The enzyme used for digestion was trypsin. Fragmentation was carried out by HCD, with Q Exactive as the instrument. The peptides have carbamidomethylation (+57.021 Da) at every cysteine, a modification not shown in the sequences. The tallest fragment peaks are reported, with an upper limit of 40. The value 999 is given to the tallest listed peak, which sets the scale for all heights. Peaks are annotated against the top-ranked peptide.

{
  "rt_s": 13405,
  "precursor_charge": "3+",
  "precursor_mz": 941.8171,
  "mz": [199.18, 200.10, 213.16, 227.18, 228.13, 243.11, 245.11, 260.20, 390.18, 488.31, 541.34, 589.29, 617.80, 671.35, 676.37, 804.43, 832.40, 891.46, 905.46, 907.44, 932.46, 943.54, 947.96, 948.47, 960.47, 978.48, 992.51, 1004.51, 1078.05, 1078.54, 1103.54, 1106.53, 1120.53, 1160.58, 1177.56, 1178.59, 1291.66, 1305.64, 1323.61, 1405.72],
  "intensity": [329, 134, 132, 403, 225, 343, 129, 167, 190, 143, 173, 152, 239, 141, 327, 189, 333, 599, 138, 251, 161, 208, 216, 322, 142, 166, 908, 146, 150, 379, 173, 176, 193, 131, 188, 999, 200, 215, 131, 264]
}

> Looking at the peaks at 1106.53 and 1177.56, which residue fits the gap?
The gap amounts to 71.03; the matching residue is alanine (A) at residue mass 71.04.

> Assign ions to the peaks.
y2 +LK = 260.20 | y4 +EV = 488.31 | y6 +GM = 676.37 | y7 +Q = 804.43 | y8 +S = 891.46 | y9 +T = 992.51 | y10 +W = 1178.59 | y11 +L = 1291.66 | y12 +N = 1405.72 | b2 +IL = 227.18 | b8 = 907.44 | b9 +A = 978.48 | b10 +Q = 1106.53 | b11 +A = 1177.56 | b13 +GA = 1305.64 | y10-H2O = 1160.58 | b9-H2O = 960.47 | a2 = 199.18 | a10 = 1078.54 | int(AQ) = 200.10 | int(VL) = 213.16 | int(LN) = 228.13

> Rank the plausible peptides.
  ILYSTDDVAQAGALNLWTSQGMEVLK (99%)